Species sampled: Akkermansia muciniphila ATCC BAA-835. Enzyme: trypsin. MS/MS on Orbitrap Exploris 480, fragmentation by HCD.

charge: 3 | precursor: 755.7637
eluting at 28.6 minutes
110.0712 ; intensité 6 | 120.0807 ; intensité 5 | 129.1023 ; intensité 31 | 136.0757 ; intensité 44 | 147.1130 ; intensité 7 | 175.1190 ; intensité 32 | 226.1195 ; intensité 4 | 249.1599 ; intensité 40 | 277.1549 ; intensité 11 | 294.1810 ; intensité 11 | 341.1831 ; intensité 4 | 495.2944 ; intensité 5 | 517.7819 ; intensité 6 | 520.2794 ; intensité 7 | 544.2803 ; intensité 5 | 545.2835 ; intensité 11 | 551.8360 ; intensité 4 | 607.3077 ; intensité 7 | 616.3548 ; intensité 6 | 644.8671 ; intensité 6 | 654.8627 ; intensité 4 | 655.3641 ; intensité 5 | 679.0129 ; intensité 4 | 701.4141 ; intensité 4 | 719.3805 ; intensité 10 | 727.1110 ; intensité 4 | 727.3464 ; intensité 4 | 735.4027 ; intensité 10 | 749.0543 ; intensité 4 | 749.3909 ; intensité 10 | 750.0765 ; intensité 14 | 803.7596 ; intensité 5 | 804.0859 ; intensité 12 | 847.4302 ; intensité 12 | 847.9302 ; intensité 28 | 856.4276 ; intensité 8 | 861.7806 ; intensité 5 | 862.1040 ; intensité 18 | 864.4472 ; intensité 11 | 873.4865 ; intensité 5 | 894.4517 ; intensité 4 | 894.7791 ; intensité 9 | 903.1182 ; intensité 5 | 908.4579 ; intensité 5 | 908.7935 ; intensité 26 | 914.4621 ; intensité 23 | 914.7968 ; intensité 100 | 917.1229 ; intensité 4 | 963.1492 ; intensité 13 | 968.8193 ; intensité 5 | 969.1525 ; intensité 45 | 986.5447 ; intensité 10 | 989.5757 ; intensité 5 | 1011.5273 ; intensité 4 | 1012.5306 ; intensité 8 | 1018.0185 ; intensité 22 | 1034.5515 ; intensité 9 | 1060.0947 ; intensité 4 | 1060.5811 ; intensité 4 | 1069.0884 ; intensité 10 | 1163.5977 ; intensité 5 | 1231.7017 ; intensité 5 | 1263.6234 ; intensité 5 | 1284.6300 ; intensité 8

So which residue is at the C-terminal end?
Lysine (K).

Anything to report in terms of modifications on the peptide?
No, there is none to report.

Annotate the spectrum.
y_1+ = 147.11; y_2+ = 294.18; y_4+ = 520.28; y_5+ = 607.31; y_6+ = 735.40; y_7+ = 864.45; y_9+ = 1034.55; y_9++ = 517.78; y_10+ = 1163.60; y_18++ = 1069.09; b_8+ = 989.58; b_8++ = 495.29; b_9++ = 551.84; b_10+ = 1231.70; b_10++ = 616.35; b_11++ = 644.87; b_12++ = 701.41; b_15++ = 873.49; b_17++ = 986.54; b_18++ = 1060.09; y_1-H2O+ = 129.10; y_2-NH3+ = 277.15; y_7-NH3+ = 847.43; y_18-NH3++ = 1060.58; p-NH3+++ = 750.08; imm. F = 120.08; imm. Y = 136.08

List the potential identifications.
1. KSIERLVYLEGIEKSPEFK [probable, 90%]

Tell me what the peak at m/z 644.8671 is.
m/z 644.8671 corresponds to b_11++, i.e. the first 11 residues (KSIERLVYLEG), charge 2+.

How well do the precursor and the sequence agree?
Calculated m/z 755.7545 implies an error of +12.2 ppm.